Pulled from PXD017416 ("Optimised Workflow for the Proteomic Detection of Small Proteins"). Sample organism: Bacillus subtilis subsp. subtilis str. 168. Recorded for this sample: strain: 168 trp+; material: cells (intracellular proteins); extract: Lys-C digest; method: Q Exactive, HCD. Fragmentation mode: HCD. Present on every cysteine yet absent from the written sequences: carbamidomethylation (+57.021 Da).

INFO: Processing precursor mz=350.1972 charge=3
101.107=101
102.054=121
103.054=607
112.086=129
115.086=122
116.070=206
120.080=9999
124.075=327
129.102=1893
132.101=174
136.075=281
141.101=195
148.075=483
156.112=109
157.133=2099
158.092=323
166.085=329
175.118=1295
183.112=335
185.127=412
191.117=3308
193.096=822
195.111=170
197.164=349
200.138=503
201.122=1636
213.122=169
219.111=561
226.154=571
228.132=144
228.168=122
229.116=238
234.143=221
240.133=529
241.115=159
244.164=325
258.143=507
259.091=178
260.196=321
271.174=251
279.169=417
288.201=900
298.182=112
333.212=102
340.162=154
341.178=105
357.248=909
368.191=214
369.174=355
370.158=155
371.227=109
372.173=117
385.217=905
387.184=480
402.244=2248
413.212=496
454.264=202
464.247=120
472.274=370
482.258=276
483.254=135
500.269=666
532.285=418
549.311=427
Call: KEELFNLR [99%]
Modifications: none
Calculated monoisotopic mass: 1047.5713 Da
Mass error: -1.5 ppm
Protein match: Large ribosomal subunit protein uL29 (rpmC, P12873)
Residues: 22-29
Species: Bacillus subtilis
Observed mass: 1047.570 Da
Peptide ends: one end was not made by the enzyme
What each peak is: 175.118 y1, 288.201 y2, 402.244 y3, 549.311 y4, 258.143 b2, 387.184 b3, 500.269 b4, 158.092 y1-NH3, 271.174 y2-NH3, 385.217 y3-NH3, 532.285 y4-NH3, 240.133 b2-H2O, 241.115 b2-NH3, 369.174 b3-H2O, 370.158 b3-NH3, 482.258 b4-H2O, 101.107 a1, 472.274 a4, 200.138 internal-NL-CO, 228.132 internal-NL, 259.091 internal-EE, 372.173 internal-EEL, 102.054 immonium E, 112.086 immonium R-NH3, 120.080 immonium F